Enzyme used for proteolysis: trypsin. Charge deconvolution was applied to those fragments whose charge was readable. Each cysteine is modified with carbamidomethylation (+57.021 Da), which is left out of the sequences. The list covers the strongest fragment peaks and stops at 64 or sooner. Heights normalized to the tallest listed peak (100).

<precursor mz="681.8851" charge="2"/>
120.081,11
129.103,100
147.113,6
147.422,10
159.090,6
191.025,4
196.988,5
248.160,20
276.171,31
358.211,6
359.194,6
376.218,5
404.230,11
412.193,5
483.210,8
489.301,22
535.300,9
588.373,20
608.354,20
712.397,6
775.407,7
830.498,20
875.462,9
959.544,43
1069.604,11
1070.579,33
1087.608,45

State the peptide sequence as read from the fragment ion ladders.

Neutral mass 1361.756 Da (precursor m/z 681.8851, 2+).

y series from the C-terminal end, starting value H2O + H+ (19.018):
y1 147.113: +128.095 = K
y2 248.160: +101.047 = T
y3 376.218: +128.058 = Q
y4 489.301: +113.083 = L/I
y5 588.373: +99.072 = V
y7 830.498: +242.125 = maybe E + L/I, or K + N; order not shown
y8 959.544: +129.046 = E
y9 1087.608: +128.064 = Q
Last y ion to whole peptide (MH+): 275.15 = maybe F + K; order not shown

b ladder from the N-terminus, baseline proton = 1.007:
b2 276.171: +275.164 = maybe F + K; order not shown
b3 404.230: +128.059 = Q
b ion 775.407: +371.177 = residues left unassigned

That gives [275.164]QE[242.125]VLQTK; these steps do not settle the rest. I and L are not distinguished.

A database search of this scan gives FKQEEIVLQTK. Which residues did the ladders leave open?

Gap 275.164 -> FK (275.163)
Gap 242.125 -> EI (242.127)
Its calculated mass is 1361.755 Da, and the precursor gives 1361.756.

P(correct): 0.99
Ion assignments: y1-H2O at 129.103; y9 at 1087.608; y8 at 959.544; y9-NH3 at 1070.579; b2 at 276.171; y4 at 489.301; y5 at 588.373; y2 at 248.160; y7 at 830.498; y10²⁺ at 608.354; imm. F at 120.081; b3 at 404.230; y9-H2O at 1069.604; y9-H2O²⁺ at 535.300; b6 at 775.407; y3-NH3 at 359.194; y3-H2O at 358.211; y1 at 147.113; y3 at 376.218